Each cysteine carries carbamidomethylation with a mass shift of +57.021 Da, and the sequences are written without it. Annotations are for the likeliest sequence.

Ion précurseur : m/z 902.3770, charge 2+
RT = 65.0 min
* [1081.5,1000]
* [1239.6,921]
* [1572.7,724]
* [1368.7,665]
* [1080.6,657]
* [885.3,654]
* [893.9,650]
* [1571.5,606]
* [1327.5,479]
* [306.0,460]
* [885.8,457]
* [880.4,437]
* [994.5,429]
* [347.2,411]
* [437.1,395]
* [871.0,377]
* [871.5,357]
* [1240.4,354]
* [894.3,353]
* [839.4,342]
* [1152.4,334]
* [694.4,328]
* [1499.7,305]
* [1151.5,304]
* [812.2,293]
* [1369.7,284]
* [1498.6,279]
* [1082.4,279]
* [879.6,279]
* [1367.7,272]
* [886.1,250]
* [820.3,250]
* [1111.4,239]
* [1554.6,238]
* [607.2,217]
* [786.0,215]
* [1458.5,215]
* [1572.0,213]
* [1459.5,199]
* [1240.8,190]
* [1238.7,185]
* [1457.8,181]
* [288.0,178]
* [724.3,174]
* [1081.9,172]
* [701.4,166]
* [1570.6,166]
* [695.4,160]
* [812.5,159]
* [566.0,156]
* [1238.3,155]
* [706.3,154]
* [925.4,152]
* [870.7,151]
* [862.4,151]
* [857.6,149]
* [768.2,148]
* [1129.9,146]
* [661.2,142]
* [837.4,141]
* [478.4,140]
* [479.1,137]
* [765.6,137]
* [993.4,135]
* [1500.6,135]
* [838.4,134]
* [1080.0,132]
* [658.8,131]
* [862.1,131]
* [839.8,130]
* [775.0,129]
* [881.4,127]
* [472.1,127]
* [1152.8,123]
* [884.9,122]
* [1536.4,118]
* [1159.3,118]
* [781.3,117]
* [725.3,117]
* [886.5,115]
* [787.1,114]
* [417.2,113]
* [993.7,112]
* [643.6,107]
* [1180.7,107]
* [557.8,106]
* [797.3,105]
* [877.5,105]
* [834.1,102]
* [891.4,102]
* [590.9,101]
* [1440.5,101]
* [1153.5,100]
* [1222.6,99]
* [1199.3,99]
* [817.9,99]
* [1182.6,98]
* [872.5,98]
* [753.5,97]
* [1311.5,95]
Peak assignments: y3 +ISK (347.2), y4 +M (478.4), y5 +E (607.2), y6 +S (694.4), y7 +A (765.6), y8 +N (879.6), y9 +N (993.4), y10 +S (1080.6), y11 +A (1151.5), y12 +S (1238.7), y13 +E (1367.7), y14 +M (1498.6), b3 +M(+15.99)SA (306.0), b4 +M (437.1), b5 +E (566.0), b7 +SA (724.3), b9 +SN (925.4), b15 (1570.6), y8-17 (862.4), b3-18 (288.0), b7-18 (706.3), b14-17 (1440.5), p-17^2+ (894.3), y6 isotope (695.4), y14 isotope (1499.7)
Top hit: M(+15.99)SAMESASNNASEMISK, good, 95%
Formula: C69H118N20O30S3
Intensity explained: 26%
Protein's organism: Prymnesium parvum

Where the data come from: Species: Prymnesium parvum. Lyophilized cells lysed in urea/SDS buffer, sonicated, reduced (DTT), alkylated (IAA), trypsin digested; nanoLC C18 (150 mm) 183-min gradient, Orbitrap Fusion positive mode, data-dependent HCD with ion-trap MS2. Recorded for this sample: strain: 12B1; material: lyophilized cell pellet; extract: tryptic peptides (urea/SDS lysate). Protease for the digest: trypsin. Fragmentation was carried out by CID, with Orbitrap Fusion as the instrument. Expect fragment mass errors of up to 0.5 m/z.